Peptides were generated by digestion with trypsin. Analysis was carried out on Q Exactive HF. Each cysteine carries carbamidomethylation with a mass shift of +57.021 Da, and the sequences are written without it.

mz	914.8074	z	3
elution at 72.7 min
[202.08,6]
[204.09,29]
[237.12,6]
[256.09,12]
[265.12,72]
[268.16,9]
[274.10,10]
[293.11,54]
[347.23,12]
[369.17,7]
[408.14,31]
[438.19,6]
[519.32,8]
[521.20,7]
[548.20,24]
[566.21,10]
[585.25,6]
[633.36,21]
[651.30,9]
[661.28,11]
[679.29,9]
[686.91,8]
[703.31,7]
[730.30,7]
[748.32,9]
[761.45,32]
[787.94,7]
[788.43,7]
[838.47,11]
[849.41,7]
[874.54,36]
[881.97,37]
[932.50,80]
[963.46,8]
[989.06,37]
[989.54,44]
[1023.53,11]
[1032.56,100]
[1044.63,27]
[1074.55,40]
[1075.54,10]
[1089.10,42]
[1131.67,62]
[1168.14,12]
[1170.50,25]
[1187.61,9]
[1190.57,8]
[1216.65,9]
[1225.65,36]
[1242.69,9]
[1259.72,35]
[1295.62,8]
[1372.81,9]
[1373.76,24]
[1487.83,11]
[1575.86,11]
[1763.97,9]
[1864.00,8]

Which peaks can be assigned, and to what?
347.23 (y3 +SLK); 519.32 (y5 +TA); 633.36 (y6 +N); 761.45 (y7 +K); 874.54 (y8 +I); 1044.63 (y10 +GI); 1131.67 (y11 +S); 1259.72 (y12 +Q); 1372.81 (y13 +L); 686.91 (y13^2); 1487.83 (y14 +D); 787.94 (y15^2 +S); 838.47 (y16^2 +T); 881.97 (y17^2 +S); 1864.00 (y18 +T); 932.50 (y18^2); 989.06 (y19^2 +L); 1032.56 (y20^2 +S); 1089.10 (y21^2 +L); 1168.14 (y23^2 +GT); 1225.65 (y24^2 +D); 293.11 (b2 +YE); 408.14 (b3 +D); 566.21 (b5 +GT); 679.29 (b6 +L); 1242.69 (y12-NH3); 1216.65 (y24-H2O^2); 548.20 (b5-H2O); 661.28 (b6-H2O); 748.32 (b7-H2O); 265.12 (a2); 651.30 (a6); 256.09 (DGT-H2O internal); 274.10 (DGT internal)

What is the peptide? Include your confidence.
- YEDGTLSLTSTSDLQSGIIKNTASLK | 0.99

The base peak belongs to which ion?
It is y20^2 at m/z 1032.56: the last 20 residues (SLTSTSDLQSGIIKNTASLK), charge 2+.

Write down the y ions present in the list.
y3, y5, y6, y7, y8, y10, y11, y12, y13, y14, y15, y16, y17, y18, y19, y20, y21, y23 and y24.

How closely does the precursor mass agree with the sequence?
The calculated m/z is 914.8063, so the error is +1.2 ppm.